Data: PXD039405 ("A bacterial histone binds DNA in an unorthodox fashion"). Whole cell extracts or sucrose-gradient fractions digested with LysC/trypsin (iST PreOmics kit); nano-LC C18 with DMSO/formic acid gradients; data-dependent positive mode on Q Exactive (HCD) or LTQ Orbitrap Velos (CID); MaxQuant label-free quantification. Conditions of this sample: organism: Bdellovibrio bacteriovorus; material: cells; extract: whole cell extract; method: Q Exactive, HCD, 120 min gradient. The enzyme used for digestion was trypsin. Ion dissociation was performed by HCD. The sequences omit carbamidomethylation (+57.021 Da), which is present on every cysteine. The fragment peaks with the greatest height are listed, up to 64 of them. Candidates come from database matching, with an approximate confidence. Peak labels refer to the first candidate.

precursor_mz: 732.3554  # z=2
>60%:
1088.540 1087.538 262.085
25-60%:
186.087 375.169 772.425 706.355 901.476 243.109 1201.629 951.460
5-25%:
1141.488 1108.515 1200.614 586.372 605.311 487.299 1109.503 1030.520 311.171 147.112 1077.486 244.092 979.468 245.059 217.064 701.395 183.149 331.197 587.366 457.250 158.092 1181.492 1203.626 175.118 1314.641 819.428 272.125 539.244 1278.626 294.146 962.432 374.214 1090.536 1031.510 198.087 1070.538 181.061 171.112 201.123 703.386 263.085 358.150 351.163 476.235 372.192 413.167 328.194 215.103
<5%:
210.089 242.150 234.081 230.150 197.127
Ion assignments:
y1 +K: 147.112
y5: 605.311
y6 +T: 706.355
y7 +I: 819.428
y8 +C: 979.468
y9 +E: 1108.515
y11 +GL: 1278.626
b2 +NA: 186.087
b3 +G: 243.109
y8-NH3: 962.432
a2: 158.092
Call: NAGLECITCGIQK
Match confidence: high
Modifications: only the fixed ones
Elemental formula: C59H102N18O21S2
Monoisotopic mass: 1462.6908 Da
Matched intensity: 20%
Protein's organism: Bdellovibrio bacteriovorus